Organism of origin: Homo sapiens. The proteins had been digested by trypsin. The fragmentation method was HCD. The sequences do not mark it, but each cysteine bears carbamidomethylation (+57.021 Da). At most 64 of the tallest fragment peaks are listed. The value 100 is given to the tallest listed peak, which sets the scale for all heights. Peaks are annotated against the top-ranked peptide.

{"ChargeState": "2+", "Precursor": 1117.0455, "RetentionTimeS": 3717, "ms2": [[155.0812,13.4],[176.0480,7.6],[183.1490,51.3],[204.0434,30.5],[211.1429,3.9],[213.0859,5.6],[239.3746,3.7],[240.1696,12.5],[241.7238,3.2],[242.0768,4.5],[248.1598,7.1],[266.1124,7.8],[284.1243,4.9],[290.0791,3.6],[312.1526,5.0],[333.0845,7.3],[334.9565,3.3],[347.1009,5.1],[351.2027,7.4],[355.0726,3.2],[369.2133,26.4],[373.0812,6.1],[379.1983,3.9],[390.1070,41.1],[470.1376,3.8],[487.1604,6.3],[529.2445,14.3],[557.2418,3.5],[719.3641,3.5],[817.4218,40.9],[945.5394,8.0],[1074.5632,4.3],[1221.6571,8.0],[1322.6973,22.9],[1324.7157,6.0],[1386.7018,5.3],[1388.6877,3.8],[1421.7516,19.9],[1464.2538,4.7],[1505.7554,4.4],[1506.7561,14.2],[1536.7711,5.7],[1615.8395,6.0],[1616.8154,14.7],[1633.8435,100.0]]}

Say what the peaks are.
248.1598 is y2 | 719.3641 is y6 | 945.5394 is y8 | 1074.5632 is y9 | 1221.6571 is y10 | 1322.6973 is y11 | 1421.7516 is y12 | 1536.7711 is y13 | 1633.8435 is y14 | 817.4218 is y14++ | 204.0434 is b1 | 333.0845 is b2 | 390.1070 is b3 | 487.1604 is b4 | 1615.8395 is y14-H2O | 1616.8154 is y14-NH3 | 176.0480 is a1 | 155.0812 is int. GP | 183.1490 is int. PI-CO | 211.1429 is int. PI | 213.0859 is int. PD | 266.1124 is int. EGP-H2O | 284.1243 is int. EGP | 312.1526 is int. PDV

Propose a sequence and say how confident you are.
- (+43.01)-CEGPIPDVTFELLREGETK	confident, 99%